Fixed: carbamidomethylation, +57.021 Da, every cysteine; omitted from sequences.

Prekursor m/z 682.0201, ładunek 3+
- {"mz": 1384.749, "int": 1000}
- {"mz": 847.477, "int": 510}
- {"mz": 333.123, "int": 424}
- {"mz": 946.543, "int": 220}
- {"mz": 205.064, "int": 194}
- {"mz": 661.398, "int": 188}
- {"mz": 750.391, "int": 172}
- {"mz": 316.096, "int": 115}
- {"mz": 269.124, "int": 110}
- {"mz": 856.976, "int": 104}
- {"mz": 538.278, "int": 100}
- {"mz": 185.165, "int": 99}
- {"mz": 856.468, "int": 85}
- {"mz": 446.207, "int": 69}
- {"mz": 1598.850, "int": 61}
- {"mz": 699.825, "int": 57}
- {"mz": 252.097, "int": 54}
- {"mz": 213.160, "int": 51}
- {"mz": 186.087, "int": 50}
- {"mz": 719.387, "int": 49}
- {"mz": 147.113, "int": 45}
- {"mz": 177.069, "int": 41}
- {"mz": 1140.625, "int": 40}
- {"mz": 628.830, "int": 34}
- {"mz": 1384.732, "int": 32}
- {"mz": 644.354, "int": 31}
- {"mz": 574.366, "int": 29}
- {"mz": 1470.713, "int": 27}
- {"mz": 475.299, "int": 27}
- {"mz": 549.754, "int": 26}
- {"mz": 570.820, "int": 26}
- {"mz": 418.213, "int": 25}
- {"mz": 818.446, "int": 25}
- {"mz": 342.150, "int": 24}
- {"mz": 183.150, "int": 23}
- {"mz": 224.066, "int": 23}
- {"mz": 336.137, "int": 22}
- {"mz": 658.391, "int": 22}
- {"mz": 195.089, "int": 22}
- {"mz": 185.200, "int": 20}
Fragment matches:
y1 147.113
a2 177.069
int. LV-CO 185.165
int. GQ 186.087
int. GH 195.089
b2 205.064
int. LV 213.160
b3-CH4SO 269.124
b3-NH3 316.096
b3 333.123
a4 418.213
b4 446.207
y4 475.299
int. PFGHV 538.278
b10 2+ 549.754
y10 2+ 570.820
y5 574.366
y11 2+ 644.354
y6 661.398
y13 2+ 750.391
y7 847.477
y15 2+ 856.468
y15 2+ isotope 856.976
y8 946.543
y10 1140.625
y12 1384.749
y14 1598.850
Best match: M(+15.99)GQLVDPFGHVWSVATRK
How sure: 99%
Calculated mass: 2043.0360 Da; Mass error: +1.2 ppm; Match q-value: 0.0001; Protein match: Putative glyoxalase/bleomycin resistance protein/dioxygenase (NVIE_025150, A0A060HJQ9); Protein's organism: Nitrososphaera viennensis; Observed mass: 2043.038 Da; Residues the ladder does not order: M1-G2, G9-H10, A15-R17

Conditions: The sample originates from Nitrososphaera viennensis EN76. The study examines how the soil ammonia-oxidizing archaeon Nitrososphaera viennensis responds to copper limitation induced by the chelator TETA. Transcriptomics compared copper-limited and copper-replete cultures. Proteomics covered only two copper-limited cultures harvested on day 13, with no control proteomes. Protein cleavage by trypsin. The instrument used was Q Exactive Plus. Fragment m/z values are singly charged equivalents where a charge could be assigned, and as recorded otherwise.